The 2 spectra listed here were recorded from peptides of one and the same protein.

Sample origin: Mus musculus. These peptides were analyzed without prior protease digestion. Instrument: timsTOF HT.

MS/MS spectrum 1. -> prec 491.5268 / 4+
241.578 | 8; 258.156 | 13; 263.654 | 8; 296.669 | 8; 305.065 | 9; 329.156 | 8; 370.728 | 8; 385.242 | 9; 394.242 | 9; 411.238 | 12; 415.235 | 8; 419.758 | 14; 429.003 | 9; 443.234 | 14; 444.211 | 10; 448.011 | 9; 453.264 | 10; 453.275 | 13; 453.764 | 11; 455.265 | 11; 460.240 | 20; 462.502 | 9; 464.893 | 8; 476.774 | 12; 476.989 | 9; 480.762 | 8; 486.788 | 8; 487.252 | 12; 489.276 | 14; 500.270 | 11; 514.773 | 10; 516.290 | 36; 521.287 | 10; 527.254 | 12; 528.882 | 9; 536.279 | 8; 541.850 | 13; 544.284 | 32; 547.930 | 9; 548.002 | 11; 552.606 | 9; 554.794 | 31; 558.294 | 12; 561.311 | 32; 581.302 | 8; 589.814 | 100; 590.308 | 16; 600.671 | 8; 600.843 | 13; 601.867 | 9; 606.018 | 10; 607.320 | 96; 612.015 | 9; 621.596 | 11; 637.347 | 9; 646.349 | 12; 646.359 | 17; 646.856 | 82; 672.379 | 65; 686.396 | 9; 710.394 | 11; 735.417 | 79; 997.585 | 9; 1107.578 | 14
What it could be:
* RTQGTKIASDGLKGRVFE, 0.99
Peak labels:
b2	258.156
b4	443.234
y8(2+)	453.264
y8(2+) isotope	453.764
a5	516.290
b5-17	527.254
b5	544.284
b11(2+)	558.294
y11-17(2+)	581.302
y11(2+)	589.814
b17(3+)	606.018
y5	607.320
y12-18(2+)	637.347
y12(2+)	646.349
b6	672.379
y13(2+)	710.394
y6	735.417
y10	1107.578

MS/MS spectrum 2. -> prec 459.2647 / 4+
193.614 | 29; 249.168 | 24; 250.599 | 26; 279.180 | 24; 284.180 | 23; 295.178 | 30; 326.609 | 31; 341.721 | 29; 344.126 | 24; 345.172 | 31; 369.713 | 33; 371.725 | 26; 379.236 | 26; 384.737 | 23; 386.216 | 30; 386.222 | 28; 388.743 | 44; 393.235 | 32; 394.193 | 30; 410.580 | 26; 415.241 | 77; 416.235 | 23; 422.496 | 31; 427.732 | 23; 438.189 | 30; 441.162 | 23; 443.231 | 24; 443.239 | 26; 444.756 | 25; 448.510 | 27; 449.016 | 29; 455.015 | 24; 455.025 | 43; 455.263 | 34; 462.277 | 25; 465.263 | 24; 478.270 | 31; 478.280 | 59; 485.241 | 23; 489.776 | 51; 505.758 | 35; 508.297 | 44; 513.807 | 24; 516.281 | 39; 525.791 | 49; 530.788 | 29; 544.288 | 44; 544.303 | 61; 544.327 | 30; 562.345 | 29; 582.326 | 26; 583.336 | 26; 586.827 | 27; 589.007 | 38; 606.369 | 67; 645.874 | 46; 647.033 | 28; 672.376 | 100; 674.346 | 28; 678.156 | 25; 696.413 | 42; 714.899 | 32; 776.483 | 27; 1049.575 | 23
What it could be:
* RTQGTKIASDGLKGRVF, 0.99
Peak labels:
b3(2+)	193.614
y5-17(2+)	295.178
b3	386.216
y7(2+)	388.743
b7(2+)	393.235
a4	415.241
b4	443.239
prec-17(4+)	455.015
prec-17(4+) isotope	455.263
y4	478.280
y9(2+)	489.776
y10-18(2+)	516.281
b5	544.288
y5	606.369
y12(2+)	645.874
b6	672.376
y13(2+)	696.413
y7	776.483
y10	1049.575

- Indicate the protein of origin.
  Small ribosomal subunit protein eS1 (Rps3a, P97351).

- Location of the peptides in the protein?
  RTQGTKIASDGLKGRVF (51-67), RTQGTKIASDGLKGRVFE (51-68).

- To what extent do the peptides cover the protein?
  covered=18; length=264 residues; coverage=7%